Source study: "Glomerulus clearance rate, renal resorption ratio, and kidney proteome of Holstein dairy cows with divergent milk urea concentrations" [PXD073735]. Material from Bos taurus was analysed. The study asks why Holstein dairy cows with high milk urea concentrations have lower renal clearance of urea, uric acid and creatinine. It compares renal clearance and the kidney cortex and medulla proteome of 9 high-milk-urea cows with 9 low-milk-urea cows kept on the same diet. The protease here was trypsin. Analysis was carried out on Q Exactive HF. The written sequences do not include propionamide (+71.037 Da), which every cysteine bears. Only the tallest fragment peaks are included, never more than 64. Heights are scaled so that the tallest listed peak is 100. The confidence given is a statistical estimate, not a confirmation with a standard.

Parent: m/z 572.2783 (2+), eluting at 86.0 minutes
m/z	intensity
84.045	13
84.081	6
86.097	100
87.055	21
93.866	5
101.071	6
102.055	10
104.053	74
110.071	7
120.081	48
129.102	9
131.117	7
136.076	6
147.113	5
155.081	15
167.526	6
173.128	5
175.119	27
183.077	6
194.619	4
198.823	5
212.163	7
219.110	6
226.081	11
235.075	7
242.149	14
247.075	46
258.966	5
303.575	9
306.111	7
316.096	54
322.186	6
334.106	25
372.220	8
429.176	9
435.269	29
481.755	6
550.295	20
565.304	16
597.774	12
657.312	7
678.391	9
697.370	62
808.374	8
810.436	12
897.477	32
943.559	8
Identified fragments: 86.097 -> L/I immonium | 104.053 -> M immonium | 120.081 -> F immonium | 175.119 -> y1 | 183.077 -> b2-CH4SO | 235.075 -> int. M[+15.9949]S | 247.075 -> b2 | 306.111 -> a3 | 316.096 -> b3-H2O | 322.186 -> y2 | 334.106 -> b3 | 429.176 -> b4-H2O | 435.269 -> y3 | 550.295 -> y4 | 697.370 -> y5 | 810.436 -> y6 | 897.477 -> y7
Leading candidate: [+42.0106]-GM[+15.9949]SLFDLFR
Estimated probability: 99%
Modifications: acetylation on the N-terminus and oxidation on M2
Chemical formula: C52H78N12O15S
Calculated mass: 1142.5430 Da
Precursor mass error: -0.9 ppm
Share of listed intensity explained: 69%
Backbone bonds with an ion: 7 of 8
Protein: HCLS1 associated protein X-1 (HAX1, F1MC83)
Position in protein: 2-10
Taxon: Bos taurus
Order not fixed by the main ion series: G1-M2